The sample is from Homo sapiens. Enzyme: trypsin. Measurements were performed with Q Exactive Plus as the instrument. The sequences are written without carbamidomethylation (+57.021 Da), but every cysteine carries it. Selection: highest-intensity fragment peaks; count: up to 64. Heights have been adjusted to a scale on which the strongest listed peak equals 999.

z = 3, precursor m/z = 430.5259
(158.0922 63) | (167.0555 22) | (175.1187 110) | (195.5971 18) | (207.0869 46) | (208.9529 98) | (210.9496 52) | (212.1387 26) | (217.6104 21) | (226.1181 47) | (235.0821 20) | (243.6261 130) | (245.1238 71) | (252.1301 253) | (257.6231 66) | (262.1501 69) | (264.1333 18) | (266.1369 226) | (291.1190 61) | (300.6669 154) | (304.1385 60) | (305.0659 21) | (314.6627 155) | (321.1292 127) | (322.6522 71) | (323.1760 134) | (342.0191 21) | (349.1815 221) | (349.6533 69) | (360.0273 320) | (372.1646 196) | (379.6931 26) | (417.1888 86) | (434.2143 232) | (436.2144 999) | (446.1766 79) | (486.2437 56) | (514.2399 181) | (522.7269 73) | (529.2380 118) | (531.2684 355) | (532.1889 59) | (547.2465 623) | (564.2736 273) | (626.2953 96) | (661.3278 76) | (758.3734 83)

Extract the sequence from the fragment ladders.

Precursor at m/z 430.5259 and 3+, hence neutral mass 1288.556 Da.

y ladder from the C-terminus, baseline water + proton = 19.018:
y1 175.1187: +156.1009 = R
y2 262.1501: +87.0314 = S
y3 349.1815: +87.0314 = S
y4 436.2144: +87.0329 = S
y5 564.2736: +128.0592 = Q
y6 661.3278: +97.0542 = P
y7 758.3734: +97.0456 = P
What remains between the final y ion and the whole peptide (MH+)? 531.19 = residues left unassigned

Putting the steps together: <531.19>PPQSSSR. This is not a full sequence.

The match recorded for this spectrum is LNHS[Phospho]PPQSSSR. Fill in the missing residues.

The gap of 531.19 is LNHS[Phospho], calculated 531.184.
Total: 1288.556 Da calculated, 1288.556 Da from the precursor.

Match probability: 99%
Peak labels:
mz,ion
175.12,y1
262.15,y2
349.18,y3
436.21,y4
564.27,y5
661.33,y6
758.37,y7
379.69,y7^2
532.19,b4
158.09,y1-NH3
245.12,y2-NH3
547.25,y5-NH3
322.65,y6-NH3^2
434.21,b4-H3PO4
217.61,b4-H3PO4^2
531.27,b5-H3PO4
266.14,b5-H3PO4^2
314.66,b6-H3PO4^2
226.12,internal PQ
305.07,internal HS[Phospho]